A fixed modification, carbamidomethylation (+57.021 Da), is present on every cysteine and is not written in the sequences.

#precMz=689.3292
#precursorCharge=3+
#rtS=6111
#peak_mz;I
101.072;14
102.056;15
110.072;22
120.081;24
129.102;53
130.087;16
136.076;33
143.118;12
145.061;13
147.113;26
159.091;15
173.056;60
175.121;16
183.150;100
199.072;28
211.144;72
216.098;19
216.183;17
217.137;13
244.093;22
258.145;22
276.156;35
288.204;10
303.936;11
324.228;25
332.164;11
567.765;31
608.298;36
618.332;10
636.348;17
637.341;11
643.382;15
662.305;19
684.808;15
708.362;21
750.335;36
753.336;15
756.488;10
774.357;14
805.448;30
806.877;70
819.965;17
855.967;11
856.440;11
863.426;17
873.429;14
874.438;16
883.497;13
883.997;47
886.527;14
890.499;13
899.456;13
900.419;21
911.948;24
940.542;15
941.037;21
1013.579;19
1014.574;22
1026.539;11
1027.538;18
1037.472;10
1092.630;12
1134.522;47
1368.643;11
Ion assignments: {"y13^2+": 806.877, "b2": 173.056, "y1-H2O": 129.102, "y9": 1134.522, "y12^2+": 750.335, "y15^3+": 608.298, "y2": 276.156, "Y immonium": 136.076, "y9^2+": 567.765, "y1": 147.113, "internal PII": 324.228, "y15^2+": 911.948, "F immonium": 120.081, "b3": 244.093, "H immonium": 110.072, "y2-H2O": 258.145, "y7": 900.419, "a3": 216.098, "y14^2+": 863.426, "y1-NH3": 130.087, "y11^2+": 684.808, "E immonium": 102.056, "y6": 753.336, "Q immonium": 101.072, "a2": 145.061, "internal IMS": 332.164, "y8": 1037.472}
Rank 1: N[Deamidated]GAPIIMSFPHFYQADEK
Confidence: firm, 98%
Modified residues: deamidation on N1
Calculated monoisotopic mass: 2064.9615 Da
Precursor error: +2.1 ppm
Protein: Lysosome membrane protein 2 (Scarb2, O35114)
Precursor neutral mass: 2064.966 Da
Order not fixed by the main ion series: N1-G2, S8-F9, Y13-D16

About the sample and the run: Sample organism: Mus musculus. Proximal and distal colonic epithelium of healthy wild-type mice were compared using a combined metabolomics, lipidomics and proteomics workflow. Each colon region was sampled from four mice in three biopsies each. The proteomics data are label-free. Sample details: genotype: wild type; health: healthy. enzyme=trypsin. Fragment spectra were generated by HCD and measured on Q Exactive HF-X.